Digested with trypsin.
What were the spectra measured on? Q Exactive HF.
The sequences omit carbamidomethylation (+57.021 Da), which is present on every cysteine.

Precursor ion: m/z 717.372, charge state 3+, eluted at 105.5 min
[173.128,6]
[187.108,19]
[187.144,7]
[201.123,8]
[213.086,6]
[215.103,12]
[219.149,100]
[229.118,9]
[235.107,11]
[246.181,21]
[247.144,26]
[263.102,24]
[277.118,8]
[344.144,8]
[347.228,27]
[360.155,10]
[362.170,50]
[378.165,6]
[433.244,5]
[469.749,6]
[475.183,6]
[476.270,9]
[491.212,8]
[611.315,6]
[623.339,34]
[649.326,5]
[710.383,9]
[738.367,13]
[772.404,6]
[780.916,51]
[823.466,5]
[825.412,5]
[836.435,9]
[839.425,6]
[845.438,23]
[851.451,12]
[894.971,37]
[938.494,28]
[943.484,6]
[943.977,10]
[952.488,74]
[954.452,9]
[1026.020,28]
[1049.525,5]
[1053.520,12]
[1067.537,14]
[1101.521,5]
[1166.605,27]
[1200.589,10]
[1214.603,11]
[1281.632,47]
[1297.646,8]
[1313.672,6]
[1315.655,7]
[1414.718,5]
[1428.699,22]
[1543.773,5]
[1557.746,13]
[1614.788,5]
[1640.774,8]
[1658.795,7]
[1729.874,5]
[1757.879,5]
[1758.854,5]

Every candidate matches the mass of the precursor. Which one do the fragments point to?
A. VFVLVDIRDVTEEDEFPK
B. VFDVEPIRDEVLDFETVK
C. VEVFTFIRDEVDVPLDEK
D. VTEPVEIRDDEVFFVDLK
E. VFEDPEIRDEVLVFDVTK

B, sequence VFDVEPIRDEVLDFETVK. Matches among the b and y ions: 3 for A, 14 for B, 2 for C, 2 for D and 6 for E.

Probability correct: 99%
Peaks accounted for: 246.181 [y2], 347.228 [y3], 476.270 [y4], 623.339 [y5], 738.367 [y6], 851.451 [y7], 780.916 [y13(2+)], 845.438 [y14(2+)], 894.971 [y15(2+)], 952.488 [y16(2+)], 1026.020 [y17(2+)], 247.144 [b2], 362.170 [b3], 1200.589 [b10], 772.404 [y13-NH3(2+)], 836.435 [y14-H2O(2+)], 943.484 [y16-H2O(2+)], 219.149 [a2], 173.128 [internal TV-CO], 187.108 [internal DV-CO], 201.123 [internal TV], 215.103 [internal DV], 229.118 [internal VE], 235.107 [internal FD-CO], 263.102 [internal FD], 277.118 [internal FE], 344.144 [internal DVE], 360.155 [internal FET-H2O], 378.165 [internal FET], 491.212 [internal FDVE], 611.315 [internal PIRDE], 710.383 [internal PIRDEV], 943.977 [y16-H2O(2+) M+1]